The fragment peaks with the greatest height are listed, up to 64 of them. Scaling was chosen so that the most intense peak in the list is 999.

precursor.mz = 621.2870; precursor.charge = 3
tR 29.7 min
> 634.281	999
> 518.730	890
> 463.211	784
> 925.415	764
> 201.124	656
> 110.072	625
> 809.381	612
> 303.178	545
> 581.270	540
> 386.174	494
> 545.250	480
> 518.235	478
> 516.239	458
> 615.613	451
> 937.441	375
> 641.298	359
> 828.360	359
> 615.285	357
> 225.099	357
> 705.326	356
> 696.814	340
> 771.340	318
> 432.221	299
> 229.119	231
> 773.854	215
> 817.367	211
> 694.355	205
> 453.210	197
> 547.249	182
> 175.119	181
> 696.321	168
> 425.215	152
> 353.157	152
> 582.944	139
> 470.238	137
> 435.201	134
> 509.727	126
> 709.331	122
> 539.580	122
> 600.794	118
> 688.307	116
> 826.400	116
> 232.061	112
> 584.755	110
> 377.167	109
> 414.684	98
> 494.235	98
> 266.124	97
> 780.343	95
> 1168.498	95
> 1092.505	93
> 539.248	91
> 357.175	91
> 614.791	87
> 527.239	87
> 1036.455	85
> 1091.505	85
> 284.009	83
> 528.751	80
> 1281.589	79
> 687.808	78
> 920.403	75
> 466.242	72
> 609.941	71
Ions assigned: y1 +R (175.119); y2 +Q (303.178); y3 +E (432.221); y4 +D (547.249); y5 +S (634.281); y6 +H (771.340); y6++ (386.174); y7 +G (828.360); y7++ (414.684); y8 +P (925.415); y8++ (463.211); y9++ +Q (527.239); y10 +D (1168.498); y10++ (584.755); y11 +L (1281.589); y11++ (641.298); y12++ +Q (705.326); y13++ +H (773.854); y13+++ (516.239); y14++ +S (817.367); y14+++ (545.250); y15+++ +L (582.944); b2 +DL (229.119); b4 +SH (453.210); b5 +Q (581.270); b6 +L (694.355); b7 +D (809.381); b8 +Q (937.441); b10 +PG (1091.505); b11++ +H (614.791); b14++ +SDE (780.343); y6-H2O++ (377.167); y9-NH3 (1036.455); y9-H2O++ (518.235); y9-NH3++ (518.730); y12-H2O++ (696.321); y12-NH3++ (696.814); b4-H2O (435.201); a2 (201.124); a4 (425.215); p-H2O+++ (615.285); p-NH3+++ (615.613); internal SH (225.099); internal HQ (266.124); internal SHQ (353.157); internal QLD (357.175); internal LSHQ (466.242); internal HQLD (494.235); imm. H (110.072); b10 13C (1092.505)
Potential peptides:
1. DLSHQLDQPGHSDEQR [firm]
Modifications: none
Bonds covered: 15 of 15
Observed mass: 1860.839 Da

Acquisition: Sampled organism(s): Homo sapiens. Fragmentation was done with HCD.